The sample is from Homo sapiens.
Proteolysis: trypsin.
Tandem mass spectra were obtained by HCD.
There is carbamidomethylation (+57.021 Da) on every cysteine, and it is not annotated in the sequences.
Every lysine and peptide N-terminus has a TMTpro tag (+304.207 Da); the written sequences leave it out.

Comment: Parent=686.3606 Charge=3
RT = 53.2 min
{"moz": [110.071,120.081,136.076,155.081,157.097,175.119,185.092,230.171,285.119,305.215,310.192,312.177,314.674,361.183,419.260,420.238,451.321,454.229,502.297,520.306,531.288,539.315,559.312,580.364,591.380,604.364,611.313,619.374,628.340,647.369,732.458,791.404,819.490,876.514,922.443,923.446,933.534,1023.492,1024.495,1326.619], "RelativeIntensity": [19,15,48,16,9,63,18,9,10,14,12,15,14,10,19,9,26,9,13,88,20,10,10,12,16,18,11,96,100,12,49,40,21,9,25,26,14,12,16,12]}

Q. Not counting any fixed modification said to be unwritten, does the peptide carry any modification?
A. Nope.

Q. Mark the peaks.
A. y1 +R 175.119; y3 +AD 361.183; y5 +GI 531.288; y6 +P 628.340; y6++ 314.674; y7 +Y 791.404; y8 +M 922.443; y9 +T 1023.492; b1 +N 419.260; b2 +T 520.306; b3 +V 619.374; b4 +L 732.458; b5 +S 819.490; b6 +G 876.514; b7 +G 933.534; y6-NH3 611.313; b2-H2O 502.297; a3 591.380; internal PG 155.081; internal PGIAD 454.229; imm(Y) 136.076; intact tag 305.215; y8 iso1 923.446

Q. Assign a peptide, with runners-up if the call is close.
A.
1) NTVLSGGTTMYPGIADR (99%)

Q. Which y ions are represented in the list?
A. y1, y3, y5, y6, y7, y8 and y9.

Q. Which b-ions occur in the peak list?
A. b1, b2, b3, b4, b5, b6 and b7.

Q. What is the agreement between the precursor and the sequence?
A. Expected m/z 686.3601; deviation +0.8 ppm.

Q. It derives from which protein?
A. Actin, cytoplasmic 2 (ACTG1, P63261), residues 296 to 312; it is shared, with other genes numbering 1.